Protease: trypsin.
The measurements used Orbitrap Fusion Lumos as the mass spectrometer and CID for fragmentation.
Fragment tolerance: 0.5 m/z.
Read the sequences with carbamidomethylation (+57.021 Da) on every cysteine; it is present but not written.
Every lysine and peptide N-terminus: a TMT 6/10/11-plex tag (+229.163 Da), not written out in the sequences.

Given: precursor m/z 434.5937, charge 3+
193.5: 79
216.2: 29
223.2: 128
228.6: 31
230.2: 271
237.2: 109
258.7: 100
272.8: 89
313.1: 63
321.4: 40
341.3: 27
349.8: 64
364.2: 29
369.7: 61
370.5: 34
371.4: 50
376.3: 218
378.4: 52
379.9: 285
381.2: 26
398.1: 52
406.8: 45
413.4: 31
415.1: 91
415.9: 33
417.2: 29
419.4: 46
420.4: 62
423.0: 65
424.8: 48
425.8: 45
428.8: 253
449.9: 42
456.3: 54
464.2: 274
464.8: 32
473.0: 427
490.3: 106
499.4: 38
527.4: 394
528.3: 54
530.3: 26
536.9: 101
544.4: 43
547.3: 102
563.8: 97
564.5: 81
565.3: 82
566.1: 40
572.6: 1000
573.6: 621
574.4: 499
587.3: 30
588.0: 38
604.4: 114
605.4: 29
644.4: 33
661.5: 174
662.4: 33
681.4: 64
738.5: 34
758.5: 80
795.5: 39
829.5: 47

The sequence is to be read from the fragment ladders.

The 3+ precursor at m/z 434.5937 corresponds to a neutral mass of 1300.759 Da.

Stepping through the y ions from the C-terminus, beginning from water plus a proton (19.018):
y1 376.3: +357.3 = K(+229.16)
y2 490.3: +114.0 = N
y3 547.3: +57.0 = G
y4 604.4: +57.1 = G
y5 661.5: +57.1 = G
y6 758.5: +97.0 = P
y7 829.5: +71.0 = A
Remainder from the last y ion to MH+: 472.3 = possibly D + Q, or E + N, or G + W, or R + S, after taking off the terminal +229.16 (order not shown)

From these steps alone: [472.3 Da]APGGGNK.

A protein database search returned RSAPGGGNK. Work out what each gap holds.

(+229.16)-RS accounts for the 472.3 gap (calc. 472.296).
Peptide mass: 1300.762 Da (calculated).

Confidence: 99%
Matched peaks:
m/z 237.2: b2^2
m/z 272.8: b3^2
m/z 321.4: b4^2
m/z 349.8: b5^2
m/z 376.3: y1
m/z 378.4: b6^2
m/z 379.9: y6^2
m/z 428.8: prec-18^3
m/z 456.3: b2-17
m/z 464.2: b8^2
m/z 490.3: y2
m/z 527.4: b3-17
m/z 528.3: b3-17+i
m/z 544.4: b3
m/z 547.3: y3
m/z 604.4: y4
m/z 605.4: y4+i
m/z 661.5: y5
m/z 662.4: y5+i
m/z 758.5: y6
m/z 829.5: y7